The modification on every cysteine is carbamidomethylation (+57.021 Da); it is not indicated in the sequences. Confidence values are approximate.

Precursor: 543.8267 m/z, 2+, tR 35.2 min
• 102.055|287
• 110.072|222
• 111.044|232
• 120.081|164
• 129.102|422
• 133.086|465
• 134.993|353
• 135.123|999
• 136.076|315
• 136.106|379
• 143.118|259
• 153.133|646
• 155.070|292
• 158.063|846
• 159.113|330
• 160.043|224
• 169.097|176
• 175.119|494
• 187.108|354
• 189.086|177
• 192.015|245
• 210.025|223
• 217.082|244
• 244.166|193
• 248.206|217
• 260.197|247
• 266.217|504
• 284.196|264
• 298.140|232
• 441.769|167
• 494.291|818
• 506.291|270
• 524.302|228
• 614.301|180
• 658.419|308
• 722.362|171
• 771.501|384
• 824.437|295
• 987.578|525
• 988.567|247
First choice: VSELK(+6)EELK(+6)
Estimated confidence: secure
PTMs: a heavy SILAC label on K5 and a heavy SILAC label on K9
Elemental formula: C35[13C]12H83N11O17
Mass error: +1.6 ppm
Cleavages seen: 7 of 8
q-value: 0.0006
Protein: Heterogeneous nuclear ribonucleoprotein U (Hnrnpu, Q8VEK3)
Position in protein: 13-21
Organism: Mus musculus
Observed mass: 1085.639 Da
Peak identities:
• 102.055|287 immonium E
• 110.072|222 unknown
• 111.044|232 unknown
• 120.081|164 unknown
• 129.102|422 unknown
• 133.086|465 unknown
• 134.993|353 unknown
• 135.123|999 y1-18
• 136.076|315 unknown
• 136.106|379 y1-17
• 143.118|259 unknown
• 153.133|646 y1
• 155.070|292 unknown
• 158.063|846 unknown
• 159.113|330 a2
• 160.043|224 unknown
• 169.097|176 b2-18
• 175.119|494 unknown
• 187.108|354 b2
• 189.086|177 unknown
• 192.015|245 unknown
• 210.025|223 unknown
• 217.082|244 unknown
• 244.166|193 unknown
• 248.206|217 y2-18
• 260.197|247 unknown
• 266.217|504 y2
• 284.196|264 unknown
• 298.140|232 b3-18
• 441.769|167 y7-18^2
• 494.291|818 y8^2
• 506.291|270 y4-18
• 524.302|228 y4
• 614.301|180 unknown
• 658.419|308 y5
• 722.362|171 unknown
• 771.501|384 y6
• 824.437|295 unknown
• 987.578|525 y8
• 988.567|247 unknown

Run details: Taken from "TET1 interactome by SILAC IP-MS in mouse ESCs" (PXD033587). The sample is from Mus musculus. Sample conditions: material: embryonic stem cells; silac mix: Tet1 FLAG IP (light) vs empty vector IP (heavy). Proteins were subjected to digestion with trypsin. The measurements used LTQ Orbitrap Velos as the mass spectrometer and HCD for fragmentation.